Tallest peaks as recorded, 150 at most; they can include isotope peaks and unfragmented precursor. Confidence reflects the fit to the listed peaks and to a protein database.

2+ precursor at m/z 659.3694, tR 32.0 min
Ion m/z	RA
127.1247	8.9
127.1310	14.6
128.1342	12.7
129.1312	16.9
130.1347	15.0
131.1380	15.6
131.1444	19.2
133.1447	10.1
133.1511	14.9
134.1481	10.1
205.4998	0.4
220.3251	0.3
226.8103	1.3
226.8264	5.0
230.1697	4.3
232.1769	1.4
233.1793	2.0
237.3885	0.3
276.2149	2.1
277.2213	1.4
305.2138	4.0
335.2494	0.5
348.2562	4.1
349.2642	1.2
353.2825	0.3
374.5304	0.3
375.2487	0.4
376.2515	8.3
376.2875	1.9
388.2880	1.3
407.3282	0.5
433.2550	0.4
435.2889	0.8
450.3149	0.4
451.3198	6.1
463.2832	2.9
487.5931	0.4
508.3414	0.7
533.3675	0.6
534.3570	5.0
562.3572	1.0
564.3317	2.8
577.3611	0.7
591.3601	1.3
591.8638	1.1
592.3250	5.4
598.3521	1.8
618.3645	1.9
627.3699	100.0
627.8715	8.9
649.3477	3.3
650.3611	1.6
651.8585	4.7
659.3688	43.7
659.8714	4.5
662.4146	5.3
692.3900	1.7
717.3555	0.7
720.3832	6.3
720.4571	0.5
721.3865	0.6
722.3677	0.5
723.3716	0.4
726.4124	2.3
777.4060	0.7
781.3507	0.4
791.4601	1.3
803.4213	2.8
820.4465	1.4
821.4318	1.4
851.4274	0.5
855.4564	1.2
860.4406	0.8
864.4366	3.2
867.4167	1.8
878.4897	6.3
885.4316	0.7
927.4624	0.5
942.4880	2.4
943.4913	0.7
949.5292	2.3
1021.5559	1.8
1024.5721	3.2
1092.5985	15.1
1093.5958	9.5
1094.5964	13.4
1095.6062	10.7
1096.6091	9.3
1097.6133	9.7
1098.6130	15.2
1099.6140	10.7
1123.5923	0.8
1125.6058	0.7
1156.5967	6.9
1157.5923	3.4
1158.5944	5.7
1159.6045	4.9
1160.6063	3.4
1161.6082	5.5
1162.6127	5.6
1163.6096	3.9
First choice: [TMTpro]-ASEGAM[Oxidation]K[TMTpro]
Probability: 0.99
Precursor mass error: -1.0 ppm
Matched intensity: 66%
Bonds covered: 6 of 6
Measured neutral mass: 1316.724 Da
Order not fixed by the main ion series: none
Interpreted peaks:
mz,ion
127.12,reporter ion
127.13,reporter ion
128.13,reporter ion
129.13,reporter ion
130.13,reporter ion
131.14,reporter ion
131.14,reporter ion
133.14,reporter ion
133.15,reporter ion
134.15,reporter ion
305.21,tag ion
348.26,a1
376.25,b1
435.29,a2
451.32,y1
463.28,b2
534.36,y2-CH4SO
564.33,a3
592.33,b3
598.35,y2
627.37,precursor-CH4SO 2+
627.87,precursor-CH4SO 2+ iso1
649.35,b4
650.36,precursor-H2O 2+
659.37,precursor 2+
659.87,precursor 2+ iso1
662.41,y4-CH4SO
692.39,a5
720.38,b5
721.39,b5 iso1
726.41,y4
791.46,y5-CH4SO
803.42,b6-CH4SO
855.46,y5
867.42,b6
878.49,y6-CH4SO
942.49,y6
943.49,y6 iso1

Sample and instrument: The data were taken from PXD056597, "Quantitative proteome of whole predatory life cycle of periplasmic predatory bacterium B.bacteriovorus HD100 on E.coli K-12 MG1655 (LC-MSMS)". The analysed material came from Bdellovibrio bacteriovorus HD100. Digested with trypsin. Instrument for these spectra: Orbitrap Fusion Lumos.